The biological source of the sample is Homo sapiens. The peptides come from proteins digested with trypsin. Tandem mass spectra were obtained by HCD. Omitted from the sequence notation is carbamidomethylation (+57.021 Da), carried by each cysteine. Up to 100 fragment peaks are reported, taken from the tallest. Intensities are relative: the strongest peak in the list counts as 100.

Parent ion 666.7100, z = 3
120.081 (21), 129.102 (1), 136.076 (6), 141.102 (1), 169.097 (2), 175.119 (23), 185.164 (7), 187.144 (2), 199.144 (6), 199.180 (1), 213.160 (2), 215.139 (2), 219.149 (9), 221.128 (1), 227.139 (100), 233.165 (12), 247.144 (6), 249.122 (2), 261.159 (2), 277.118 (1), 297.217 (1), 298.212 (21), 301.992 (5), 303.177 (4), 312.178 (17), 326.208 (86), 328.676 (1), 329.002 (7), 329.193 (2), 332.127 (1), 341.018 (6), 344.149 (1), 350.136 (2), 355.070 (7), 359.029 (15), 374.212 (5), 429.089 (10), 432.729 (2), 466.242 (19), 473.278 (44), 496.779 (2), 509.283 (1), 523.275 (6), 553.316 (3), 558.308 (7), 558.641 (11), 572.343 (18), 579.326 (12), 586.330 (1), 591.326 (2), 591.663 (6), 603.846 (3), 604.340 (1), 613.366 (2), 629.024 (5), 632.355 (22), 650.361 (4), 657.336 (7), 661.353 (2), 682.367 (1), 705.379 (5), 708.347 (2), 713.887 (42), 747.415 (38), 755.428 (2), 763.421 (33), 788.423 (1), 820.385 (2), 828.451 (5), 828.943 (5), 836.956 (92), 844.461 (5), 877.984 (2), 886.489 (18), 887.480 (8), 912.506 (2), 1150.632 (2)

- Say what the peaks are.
  175.119 -> y1 +R; 312.178 -> y2 +H; 523.275 -> y4 +PN; 708.347 -> y6 +GQ; 432.729 -> y7 2+ +R; 496.779 -> y8 2+ +K; 553.316 -> y9 2+ +L; 603.846 -> y10 2+ +T; 632.355 -> y11 2+ +G; 713.887 -> y12 2+ +Y; 763.421 -> y13 2+ +V; 836.956 -> y14 2+ +F; 558.308 -> y14 3+; 886.489 -> y15 2+ +V; 591.326 -> y15 3+; 629.024 -> y16 3+ +L; 227.139 -> b2 +(ac)-AL; 326.208 -> b3 +V; 473.278 -> b4 +F; 572.343 -> b5 +V; 912.506 -> b16 2+; 705.379 -> y12-NH3 2+; 828.451 -> y14-NH3 2+; 877.984 -> y15-NH3 2+; 199.144 -> a2; 298.212 -> a3; 185.164 -> internal-LV-CO; 187.144 -> internal-TL-CO; 213.160 -> internal-LV; 215.139 -> internal-TL; 219.149 -> internal-VF-CO; 247.144 -> internal-VF; 120.081 -> immonium F; 136.076 -> immonium Y; 558.641 -> y14 3+ iso1

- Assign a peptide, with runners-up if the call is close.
  (ac)-ALVFVYGTLKRGQPNHR (very likely, 90%)